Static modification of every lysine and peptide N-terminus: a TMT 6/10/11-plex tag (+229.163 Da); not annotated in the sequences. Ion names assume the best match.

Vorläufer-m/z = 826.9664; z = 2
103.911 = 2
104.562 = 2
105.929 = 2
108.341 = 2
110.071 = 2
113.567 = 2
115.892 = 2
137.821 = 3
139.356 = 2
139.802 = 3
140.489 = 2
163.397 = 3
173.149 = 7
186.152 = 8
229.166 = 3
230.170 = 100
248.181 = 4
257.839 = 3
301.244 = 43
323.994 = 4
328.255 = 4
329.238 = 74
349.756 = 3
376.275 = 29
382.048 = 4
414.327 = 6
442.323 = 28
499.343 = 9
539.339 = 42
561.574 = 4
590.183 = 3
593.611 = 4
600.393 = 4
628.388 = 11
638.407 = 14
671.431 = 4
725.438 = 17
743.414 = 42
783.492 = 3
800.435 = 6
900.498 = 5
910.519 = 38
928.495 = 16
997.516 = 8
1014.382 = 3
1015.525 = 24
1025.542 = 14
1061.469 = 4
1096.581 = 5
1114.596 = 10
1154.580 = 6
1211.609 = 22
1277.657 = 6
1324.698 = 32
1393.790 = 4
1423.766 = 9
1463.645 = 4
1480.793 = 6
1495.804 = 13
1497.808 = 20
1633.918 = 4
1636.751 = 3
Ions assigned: 376.275 y1+ +K, 539.339 y2+ +Y, 638.407 y3+ +V, 725.438 y4+ +S, 910.519 y6+ +GQ, 1025.542 y7+ +D, 1154.580 y8+ +E, 1211.609 y9+ +G, 1324.698 y10+ +I, 329.238 b1+ +V, 442.323 b2+ +I, 499.343 b3+ +G, 628.388 b4+ +E, 743.414 b5+ +D, 800.435 b6+ +G, 928.495 b7+ +Q, 1015.525 b8+ +S, 1114.596 b9+ +V, 1277.657 b10+ +Y, 997.516 b8-H2O+, 1096.581 b9-H2O+, 301.244 a1+, 414.327 a2+, 600.393 a4+, 900.498 a7+, 230.170 intact tag
Call: VIGEDGQSVYK
Confidence: almost certain, 99%
Modifications: only the fixed ones; Bonds covered: 10 of 10; Protein match: Serine/threonine-protein kinase TBK1 (TBK1, A0A8C0N3M4); Taxon: Canis lupus; Residues whose order the peaks leave open: none

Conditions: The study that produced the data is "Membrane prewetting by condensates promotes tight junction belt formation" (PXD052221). Sample species: Canis lupus familiaris. Time-resolved APEX2 proximity proteomics of ZO-1 in MDCK-II cells after a calcium switch, to follow how tight junction composition changes during belt assembly. Samples are compared with the calcium-depleted state (time zero) using TMT10plex labelling. Digested with trypsin. Data were collected on Orbitrap Fusion Lumos.